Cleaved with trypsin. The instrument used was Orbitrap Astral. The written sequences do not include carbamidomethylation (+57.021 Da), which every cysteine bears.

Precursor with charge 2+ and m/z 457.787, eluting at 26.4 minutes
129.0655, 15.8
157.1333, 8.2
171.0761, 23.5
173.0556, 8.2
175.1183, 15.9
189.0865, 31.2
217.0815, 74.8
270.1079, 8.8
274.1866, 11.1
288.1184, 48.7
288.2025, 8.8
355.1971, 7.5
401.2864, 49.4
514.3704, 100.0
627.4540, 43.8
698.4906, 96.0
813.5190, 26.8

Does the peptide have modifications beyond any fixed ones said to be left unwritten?
No modification to report.

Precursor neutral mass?
By the relation M = (m/z − 1.00728) × 2, M is 913.559 Da.

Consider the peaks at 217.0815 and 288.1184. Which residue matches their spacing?
Delta = 71.0369; match: alanine (A) (residue mass 71.0371).

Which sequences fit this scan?
#1 TDALLIIR (0.99)

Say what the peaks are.
175.1183 is y1, 288.2025 is y2, 401.2864 is y3, 514.3704 is y4, 627.4540 is y5, 698.4906 is y6, 813.5190 is y7, 217.0815 is b2, 288.1184 is b3, 270.1079 is b3-H2O, 189.0865 is a2

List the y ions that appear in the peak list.
y1, y2, y3, y4, y5, y6 and y7.

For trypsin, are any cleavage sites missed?
None present.

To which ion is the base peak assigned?
The signal at m/z 514.3704 corresponds to y4, namely the last 4 residues (LIIR), charge 1+.

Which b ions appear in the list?
b2 and b3.